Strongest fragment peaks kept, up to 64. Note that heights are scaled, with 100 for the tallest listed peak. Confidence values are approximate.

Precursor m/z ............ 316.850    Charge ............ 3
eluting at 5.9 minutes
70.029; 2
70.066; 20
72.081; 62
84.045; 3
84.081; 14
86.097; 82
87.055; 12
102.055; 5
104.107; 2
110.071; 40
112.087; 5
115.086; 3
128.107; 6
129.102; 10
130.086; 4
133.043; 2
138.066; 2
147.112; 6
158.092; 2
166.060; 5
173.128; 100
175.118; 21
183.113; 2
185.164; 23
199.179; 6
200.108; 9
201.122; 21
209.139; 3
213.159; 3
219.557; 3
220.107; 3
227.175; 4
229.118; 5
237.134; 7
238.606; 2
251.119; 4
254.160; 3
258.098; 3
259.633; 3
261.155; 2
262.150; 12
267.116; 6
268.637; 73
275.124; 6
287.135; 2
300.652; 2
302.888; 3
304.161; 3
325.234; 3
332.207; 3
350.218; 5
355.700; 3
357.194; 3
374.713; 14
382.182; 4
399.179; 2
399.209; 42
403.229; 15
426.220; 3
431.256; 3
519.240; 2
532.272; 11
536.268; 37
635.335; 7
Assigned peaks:
173.13	a2
86.10	immonium L/I
268.64	y4++
72.08	immonium V
399.21	y3
110.07	immonium H
536.27	y4
185.16	LV-CO internal
175.12	y1
201.12	b2
374.71	y6++
262.15	y2
200.11	y3++
237.13	VH internal
635.34	y5
275.12	HH internal
199.18	LL-CO internal
350.22	LVH internal
112.09	immonium R-NH3
227.18	LL internal
382.18	y3-NH3
259.63	y4-H2O++
213.16	LV internal
209.14	VH-CO internal
431.26	y7++
519.24	y4-NH3
158.09	y1-NH3
183.11	b2-H2O
Proposed sequence: SLLVHHSR
Match confidence: confident, 99%
Modifications: none
Bonds covered: 7 of 7
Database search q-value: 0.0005
From protein: Large ribosomal subunit protein uL3-like (Rpl3l, E9PWZ3)
Position in protein: 350-357
Taxon: Mus musculus
Neutral mass: 947.528 Da
Order not shown by the fragments: none

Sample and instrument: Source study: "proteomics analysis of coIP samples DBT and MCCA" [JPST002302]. Taxon: Mus musculus. Sample conditions: genotype: wild type; treatment: anti-MCCA antibody pull-down. The proteins underwent trypsin digestion. Fragmentation: HCD; instrument: Q Exactive.